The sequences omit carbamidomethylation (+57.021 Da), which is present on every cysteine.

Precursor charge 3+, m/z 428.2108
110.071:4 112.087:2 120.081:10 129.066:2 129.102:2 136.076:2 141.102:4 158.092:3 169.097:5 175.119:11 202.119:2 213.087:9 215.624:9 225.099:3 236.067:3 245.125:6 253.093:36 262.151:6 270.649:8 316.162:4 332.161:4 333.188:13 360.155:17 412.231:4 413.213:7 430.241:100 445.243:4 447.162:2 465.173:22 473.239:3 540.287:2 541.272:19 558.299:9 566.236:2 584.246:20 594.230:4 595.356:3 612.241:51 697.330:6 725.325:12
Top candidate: DHPDFIQPASR 0.99
PTMs: none; Molecular formula: C56H83N17O18; Precursor mass error: +0.3 ppm; Explained intensity: 94%; Cleavages seen: 8 of 10; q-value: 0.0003; Observed mass: 1281.611 Da
Marked peaks: y4 430.241, b5 612.241, b2 253.093, b4 465.173, a5 584.246, y5-17 541.272, internal PDF 360.155, y3 333.188, b6 725.325, y1 175.119, imm F 120.081, y4^2 215.624, internal PD 213.087, y5 558.299, y5-18^2 270.649, y4-17 413.213, y2-17 245.125, y2 262.151, a6 697.330, internal PA 169.097, b5-18 594.230, y3-17 316.162, y4-18 412.231, imm H 110.071, internal PA-28 141.102, y1-17 158.092, a2 225.099, internal PDFI 473.239, b4-18 447.162, y5-18 540.287, imm R-17 112.087

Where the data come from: Digested with trypsin. Acquired on Orbitrap Exploris 480 with HCD.